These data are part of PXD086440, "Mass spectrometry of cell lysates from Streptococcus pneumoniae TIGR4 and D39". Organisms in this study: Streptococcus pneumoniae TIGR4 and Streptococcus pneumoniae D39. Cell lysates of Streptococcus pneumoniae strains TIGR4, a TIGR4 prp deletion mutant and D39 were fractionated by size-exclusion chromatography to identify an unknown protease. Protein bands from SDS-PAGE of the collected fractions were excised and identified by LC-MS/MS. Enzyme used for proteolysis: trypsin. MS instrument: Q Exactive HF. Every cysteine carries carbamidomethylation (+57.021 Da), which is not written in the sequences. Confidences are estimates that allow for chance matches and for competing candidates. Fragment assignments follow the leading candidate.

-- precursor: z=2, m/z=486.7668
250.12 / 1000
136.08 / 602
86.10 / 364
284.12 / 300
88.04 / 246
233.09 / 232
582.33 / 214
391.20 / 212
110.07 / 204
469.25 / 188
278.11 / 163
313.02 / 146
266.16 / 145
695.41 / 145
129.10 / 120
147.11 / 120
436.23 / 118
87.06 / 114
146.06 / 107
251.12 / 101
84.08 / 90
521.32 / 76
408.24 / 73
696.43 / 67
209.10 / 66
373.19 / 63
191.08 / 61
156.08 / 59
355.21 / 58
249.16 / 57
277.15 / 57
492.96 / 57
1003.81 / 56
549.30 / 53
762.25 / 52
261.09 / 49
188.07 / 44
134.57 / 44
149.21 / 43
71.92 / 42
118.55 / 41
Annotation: 84.08 [imm K-NH3] | 86.10 [imm L/I] | 87.06 [a1] | 110.07 [imm H] | 129.10 [y1-H2O] | 136.08 [imm Y] | 147.11 [y1] | 209.10 [AH internal] | 249.16 [YL-CO internal] | 250.12 [a2] | 261.09 [b2-NH3] | 266.16 [y2-H2O] | 277.15 [YL internal] | 278.11 [b2] | 355.21 [y3] | 373.19 [b3-H2O] | 391.20 [b3] | 436.23 [LNAH internal] | 469.25 [y4] | 582.33 [y5] | 695.41 [y6]
Ranked matches:
  NYLLNAHK: almost certain, 99%
Formula: C44H69N13O12 | Theoretical neutral mass: 971.5189 Da | Mass error: +0.2 ppm | Share of listed intensity explained: 69% | Protein: Xaa-Pro dipeptidyl-peptidase (pepX, Q04L26) | Residues: 448-455 | Taxon: Streptococcus pneumoniae | Residues whose order the peaks leave open: N1-Y2, A6-H7